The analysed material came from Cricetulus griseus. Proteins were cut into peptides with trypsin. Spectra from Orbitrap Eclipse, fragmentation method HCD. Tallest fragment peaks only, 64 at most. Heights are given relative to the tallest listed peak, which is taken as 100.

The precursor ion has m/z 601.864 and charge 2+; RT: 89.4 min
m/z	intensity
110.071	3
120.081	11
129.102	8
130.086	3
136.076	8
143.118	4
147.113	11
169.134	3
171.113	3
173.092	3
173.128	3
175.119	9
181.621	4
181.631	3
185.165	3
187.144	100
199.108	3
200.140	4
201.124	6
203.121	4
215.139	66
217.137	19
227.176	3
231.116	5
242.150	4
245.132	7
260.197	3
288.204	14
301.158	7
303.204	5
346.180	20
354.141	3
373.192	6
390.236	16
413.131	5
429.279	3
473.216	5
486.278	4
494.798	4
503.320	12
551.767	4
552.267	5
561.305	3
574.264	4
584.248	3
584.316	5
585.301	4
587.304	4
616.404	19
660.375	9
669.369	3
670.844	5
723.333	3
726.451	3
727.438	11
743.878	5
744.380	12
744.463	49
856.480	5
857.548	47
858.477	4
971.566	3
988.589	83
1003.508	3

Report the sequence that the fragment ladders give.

With a charge of 2+, the precursor at m/z 601.864 amounts to 1201.713 Da as a neutral molecule.

y ladder, read from the C-terminal end, beginning with water plus a proton (19.018):
y1 147.113: +128.095 = K
y? 303.204: +156.091 = a mass that would fit R, or G + V
y? 390.236: +87.032 = S
y? 503.320: +113.084 = L/I
y? 616.404: +113.084 = L/I
y? 744.463: +128.059 = Q
y? 857.548: +113.085 = L/I
y? 988.589: +131.041 = M
Going from the last y ion to the whole peptide (MH+): 214.13 = a mass that would fit L/I + T

With a proton (1.007) as the starting point, the b ladder from the N-terminus reads:
b2 215.139: +214.132 = a mass that would fit L/I + T
b3 346.180: +131.041 = M

Reading, N- to C-terminus: [214.132]MLQLLS[156.091]K (unresolved stretches are given as masses). Mass does not tell L from I, so L stands for either.

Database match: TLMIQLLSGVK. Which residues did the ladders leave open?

TL weighs 214.132, for the gap of 214.132.
GV weighs 156.090, for the gap of 156.091.
Whole peptide: calculated 1201.710 Da, measured 1201.713.

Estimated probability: 99%
Peak identities: y1-H2O (129.102), y1-NH3 (130.086), y1 (147.113), LS-CO internal (173.128), a2 (187.144), LS internal (201.124), b2 (215.139), LM-CO internal (217.137), LL internal (227.176), IQ internal (242.150), LM internal (245.132), y3 (303.204), b3 (346.180), MIQ internal (373.192), y4 (390.236), y8^2 (429.279), LMIQ internal (486.278), y9^2 (494.798), y5 (503.320), y6 (616.404), y7-H2O (726.451), y7-NH3 (727.438), y7 (744.463), y8 (857.548), y9-NH3 (971.566), y9 (988.589)